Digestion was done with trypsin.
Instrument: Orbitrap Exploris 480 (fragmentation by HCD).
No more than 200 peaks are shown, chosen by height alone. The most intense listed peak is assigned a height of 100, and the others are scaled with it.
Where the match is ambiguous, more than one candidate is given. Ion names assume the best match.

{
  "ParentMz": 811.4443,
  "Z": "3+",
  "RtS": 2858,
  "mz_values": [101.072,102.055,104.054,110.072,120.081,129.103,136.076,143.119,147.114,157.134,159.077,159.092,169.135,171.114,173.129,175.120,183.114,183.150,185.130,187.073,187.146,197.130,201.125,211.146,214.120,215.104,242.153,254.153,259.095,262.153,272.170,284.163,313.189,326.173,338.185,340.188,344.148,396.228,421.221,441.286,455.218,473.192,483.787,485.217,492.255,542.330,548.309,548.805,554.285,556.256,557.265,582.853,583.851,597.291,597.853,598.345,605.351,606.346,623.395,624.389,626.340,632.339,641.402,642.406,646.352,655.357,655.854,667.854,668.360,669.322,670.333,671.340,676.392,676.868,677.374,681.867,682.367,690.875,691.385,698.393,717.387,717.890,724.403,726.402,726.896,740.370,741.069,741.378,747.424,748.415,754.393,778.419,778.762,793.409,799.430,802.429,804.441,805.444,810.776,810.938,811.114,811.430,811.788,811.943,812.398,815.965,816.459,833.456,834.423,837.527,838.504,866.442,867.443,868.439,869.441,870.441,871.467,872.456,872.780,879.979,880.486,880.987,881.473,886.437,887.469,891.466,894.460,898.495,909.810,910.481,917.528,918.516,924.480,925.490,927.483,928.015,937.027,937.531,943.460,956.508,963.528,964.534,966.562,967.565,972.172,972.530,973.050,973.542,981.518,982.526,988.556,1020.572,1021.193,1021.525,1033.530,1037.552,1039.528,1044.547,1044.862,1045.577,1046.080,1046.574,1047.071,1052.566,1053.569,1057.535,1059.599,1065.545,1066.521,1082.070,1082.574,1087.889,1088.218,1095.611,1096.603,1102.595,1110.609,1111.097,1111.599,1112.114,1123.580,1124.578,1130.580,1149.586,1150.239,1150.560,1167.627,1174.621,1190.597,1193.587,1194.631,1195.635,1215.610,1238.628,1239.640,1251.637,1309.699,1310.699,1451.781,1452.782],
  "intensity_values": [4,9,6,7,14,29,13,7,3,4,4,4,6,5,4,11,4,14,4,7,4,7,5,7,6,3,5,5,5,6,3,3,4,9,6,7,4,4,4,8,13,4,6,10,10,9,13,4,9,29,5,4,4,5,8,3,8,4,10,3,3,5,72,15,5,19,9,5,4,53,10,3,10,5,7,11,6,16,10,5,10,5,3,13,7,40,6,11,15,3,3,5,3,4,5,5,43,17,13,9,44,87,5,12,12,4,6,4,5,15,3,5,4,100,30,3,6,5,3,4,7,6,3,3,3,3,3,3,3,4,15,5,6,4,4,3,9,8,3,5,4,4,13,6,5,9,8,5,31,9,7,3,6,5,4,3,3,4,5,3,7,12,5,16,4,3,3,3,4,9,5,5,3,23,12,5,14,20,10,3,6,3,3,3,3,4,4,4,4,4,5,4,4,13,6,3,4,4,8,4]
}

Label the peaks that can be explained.
* 175.120 = y1
* 338.185 = y2
* 485.217 = y3
* 556.256 = y4
* 740.370 = y6
* 868.439 = y8
* 981.518 = y9
* 1052.566 = y10
* 1238.628 = y12
* 441.286 = b4
* 542.330 = b5
* 641.402 = b6
* 837.527 = b8
* 966.562 = b9
* 483.787 = b9^2+
* 1095.611 = b10
* 548.309 = b10^2+
* 1309.699 = b12
* 655.357 = b12^2+
* 690.875 = b13^2+
* 1451.781 = b14
* 726.402 = b14^2+
* 421.221 = y3-64
* 492.255 = y4-64
* 804.441 = y8-64
* 917.528 = y9-64
* 988.556 = y10-64
* 1059.599 = y11-64
* 1174.621 = y12-64
* 211.146 = b2-17
* 623.395 = b6-18
* 646.352 = b12-18^2+
* 681.867 = b13-18^2+
* 717.387 = b14-18^2+
* 143.119 = LG-28 internal
* 157.134 = AL-28 internal
* 159.077 = DA-28 internal
* 169.135 = VP-28 internal
* 171.114 = LG internal
* 173.129 = VT-28 internal
* 183.114 = VT-18 internal
* 185.130 = AL internal
* 187.073 = DA internal
* 197.130 = VP internal
* 201.125 = VT internal
* 214.120 = VN internal
* 215.104 = VD internal
* 242.153 = ALG internal
* 259.095 = EE internal
* 313.189 = VNV internal
* 326.173 = PVE internal
* 344.148 = EVD internal
* 455.218 = PVEE internal
* 473.192 = EEVD internal
* 554.285 = PVEEV internal
* 102.055 = imm. E
* 104.054 = imm. M
* 136.076 = imm. Y
* 557.265 = y4 isotope
* 642.406 = b6 isotope
* 655.854 = b12^2+ isotope
* 682.367 = b13-18^2+ isotope
* 717.890 = b14-18^2+ isotope
* 741.378 = y6 isotope
* 805.444 = y8-64 isotope
* 869.441 = y8 isotope
* 870.441 = y8 2nd isotope
* 967.565 = b9 isotope
* 982.526 = y9 isotope
* 1053.569 = y10 isotope
* 1239.640 = y12 isotope
* 1310.699 = b12 isotope
* 1452.782 = b14 isotope

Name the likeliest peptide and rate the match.
1) KVNVTVPVEEVDAALGAAIAM(+15.99)YR (prob. 90%)

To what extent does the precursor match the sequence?
A theoretical m/z of 811.4333 puts the error at +13.5 ppm.

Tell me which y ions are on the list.
y1, y2, y3, y4, y6, y8, y9, y10 and y12.

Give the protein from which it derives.
Trigger factor (tig, Q72CE9, Nitratidesulfovibrio vulgaris), residues 14 to 36.